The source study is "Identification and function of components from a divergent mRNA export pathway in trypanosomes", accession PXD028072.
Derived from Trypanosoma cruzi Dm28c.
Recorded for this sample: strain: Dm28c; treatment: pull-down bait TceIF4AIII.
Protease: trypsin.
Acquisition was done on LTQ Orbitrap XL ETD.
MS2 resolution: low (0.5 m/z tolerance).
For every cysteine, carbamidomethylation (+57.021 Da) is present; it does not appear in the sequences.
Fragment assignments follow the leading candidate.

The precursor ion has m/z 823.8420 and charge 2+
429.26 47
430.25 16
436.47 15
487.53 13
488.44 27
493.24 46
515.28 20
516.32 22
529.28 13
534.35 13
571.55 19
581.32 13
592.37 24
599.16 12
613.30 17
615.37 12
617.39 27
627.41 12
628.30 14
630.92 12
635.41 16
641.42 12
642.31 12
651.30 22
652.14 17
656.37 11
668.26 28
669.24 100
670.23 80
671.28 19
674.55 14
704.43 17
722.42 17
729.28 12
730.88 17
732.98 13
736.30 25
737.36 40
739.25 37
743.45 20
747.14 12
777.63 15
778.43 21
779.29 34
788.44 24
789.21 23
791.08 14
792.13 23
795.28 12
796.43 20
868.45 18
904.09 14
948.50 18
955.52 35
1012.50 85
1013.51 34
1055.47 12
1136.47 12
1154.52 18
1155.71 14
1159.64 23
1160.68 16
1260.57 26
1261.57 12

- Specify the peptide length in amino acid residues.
  Peptide length = 15 residues.

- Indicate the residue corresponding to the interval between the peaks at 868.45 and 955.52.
  A residue mass of 87.03, that of serine (S), matches the observed gap of 87.07.

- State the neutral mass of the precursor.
  Mass (neutral) 1645.669 Da, computed as (m/z − 1.00728) × 2.

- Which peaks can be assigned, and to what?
  493.24  y4
592.37  y5 +V
739.25  y6 +M[+15.9949]
868.45  y7 +E
955.52  y8 +S
1012.50  y9 +G
1159.64  y10 +F
1260.57  y11 +T
630.92  y11++
730.88  y13++ +AE
788.44  y14++ +D
488.44  b5
635.41  b6 +F
779.29  b8 +GS
1055.47  b10 +EM[+15.9949]
1154.52  b11 +V
617.39  b6-H2O
1136.47  b11-H2O
1013.51  y9 13C
1155.71  b11 13C
1160.68  y10 13C
1261.57  y11 13C

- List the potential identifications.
  ADAETFGSEM[+15.9949]VGNM[+15.9949]R
Chance of being right: 99%
Alternative assignments: -

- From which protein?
  Kinesin (TCDM_02002, V5BN65), residues 293 to 307.

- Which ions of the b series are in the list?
  b5, b6, b8, b10 and b11.